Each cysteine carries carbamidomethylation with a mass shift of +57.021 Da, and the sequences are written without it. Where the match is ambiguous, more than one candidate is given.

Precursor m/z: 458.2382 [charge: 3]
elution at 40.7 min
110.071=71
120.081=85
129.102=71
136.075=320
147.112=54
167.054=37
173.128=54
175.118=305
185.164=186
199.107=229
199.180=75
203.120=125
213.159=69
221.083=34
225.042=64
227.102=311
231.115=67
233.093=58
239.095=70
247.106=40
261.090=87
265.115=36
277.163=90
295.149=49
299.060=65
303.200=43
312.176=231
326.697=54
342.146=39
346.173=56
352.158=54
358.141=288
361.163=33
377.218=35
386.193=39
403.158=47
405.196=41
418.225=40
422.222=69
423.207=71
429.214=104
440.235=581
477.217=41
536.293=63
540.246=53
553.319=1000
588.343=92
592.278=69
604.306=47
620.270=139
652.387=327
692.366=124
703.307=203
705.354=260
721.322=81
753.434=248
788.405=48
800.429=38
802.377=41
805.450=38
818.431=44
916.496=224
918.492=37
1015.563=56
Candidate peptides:
  PEMVYTVLQHR (confidence 99%)
Chemical formula: C61H97N17O17S; Error: -3.0 ppm; Backbone bonds with an ion: 9 of 10; Species: Homo sapiens; Precursor neutral mass: 1371.693 Da
Peak annotations:
  110.071 Imm-H
  136.075 Imm-Y
  175.118 y1
  185.164 internal-VL-28
  199.107 a2
  203.120 internal-MV-28
  213.159 internal-VL
  227.102 b2
  231.115 internal-MV
  233.093 internal-EM-28
  247.106 internal-YT-18
  261.090 internal-EM
  265.115 internal-YT
  277.163 y4(2+)
  295.149 y2-17
  312.176 y2
  326.697 y5(2+)
  358.141 b3
  377.218 y6(2+)
  422.222 y3-18
  423.207 y3-17
  440.235 y3
  536.293 y4-17
  553.319 y4
  592.278 a5
  620.270 b5
  652.387 y5
  703.307 b6-18
  721.322 b6
  753.434 y6
  802.377 b7-18
  916.496 y7
  1015.563 y8

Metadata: Sampled organism(s): Homo sapiens. How were the ions fragmented? By HCD.